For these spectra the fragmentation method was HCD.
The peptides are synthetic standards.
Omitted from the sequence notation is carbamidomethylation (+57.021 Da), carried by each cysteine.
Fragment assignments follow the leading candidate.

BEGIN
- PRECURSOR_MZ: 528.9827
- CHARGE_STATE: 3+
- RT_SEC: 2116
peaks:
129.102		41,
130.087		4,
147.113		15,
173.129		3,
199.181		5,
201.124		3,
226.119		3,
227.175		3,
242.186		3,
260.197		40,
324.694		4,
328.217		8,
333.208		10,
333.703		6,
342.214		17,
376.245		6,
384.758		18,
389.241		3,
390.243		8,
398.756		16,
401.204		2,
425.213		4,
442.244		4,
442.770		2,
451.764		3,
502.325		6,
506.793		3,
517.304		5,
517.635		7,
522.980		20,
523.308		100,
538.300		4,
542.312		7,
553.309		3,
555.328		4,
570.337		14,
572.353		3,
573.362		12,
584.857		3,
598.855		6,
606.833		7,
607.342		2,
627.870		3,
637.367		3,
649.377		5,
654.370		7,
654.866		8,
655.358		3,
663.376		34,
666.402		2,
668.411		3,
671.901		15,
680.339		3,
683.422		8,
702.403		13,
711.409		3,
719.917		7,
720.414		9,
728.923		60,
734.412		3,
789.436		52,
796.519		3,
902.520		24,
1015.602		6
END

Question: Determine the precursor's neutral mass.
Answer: 1583.926 Da, the result of (m/z minus 1.00728) times 3.

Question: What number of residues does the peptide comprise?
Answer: 14 residues long.

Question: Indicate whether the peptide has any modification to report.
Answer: No modifications to list.

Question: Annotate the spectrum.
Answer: y(1) +K at 147.113 | y(2) +L at 260.197 | y(3) +E at 389.241 | y(4) +L at 502.325 | y(5) +A at 573.362 | y(6) +E at 702.403 | y(7) +S at 789.436 | y(8) +L at 902.520 | y(8) 2+ at 451.764 | y(9) +L at 1015.602 | y(10) 2+ +K at 572.353 | y(12) 2+ +AQ at 671.901 | y(13) 2+ +N at 728.923 | b(4) at 442.244 | b(5) +K at 570.337 | b(6) +L at 683.422 | b(6) 2+ at 342.214 | b(7) 2+ +L at 398.756 | b(9) 2+ +SE at 506.793 | b(10) 2+ +A at 542.312 | b(11) 2+ +L at 598.855 | b(12) 2+ +E at 663.376 | b(13) 2+ +L at 719.917 | y(1)-H2O at 129.102 | y(1)-NH3 at 130.087 | y(2)-H2O at 242.186 | y(11)-NH3 2+ at 627.870 | y(13)-NH3 2+ at 720.414 | b(2)-NH3 at 226.119 | b(4)-NH3 at 425.213 | b(5)-NH3 at 553.309 | b(6)-H2O 2+ at 333.208 | b(6)-NH3 2+ at 333.703 | b(7)-NH3 2+ at 390.243 | b(12)-H2O 2+ at 654.370 | b(12)-NH3 2+ at 654.866 | b(13)-NH3 2+ at 711.409 | precursor-H2O 3+ at 522.980 | precursor-NH3 3+ at 523.308 | int(LS-CO) at 173.129 | int(LL-CO) at 199.181 | int(LS) at 201.124 | int(LL) at 227.175 | int(LSEA) at 401.204

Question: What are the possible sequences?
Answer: KNAQKLLSEALELK (99%)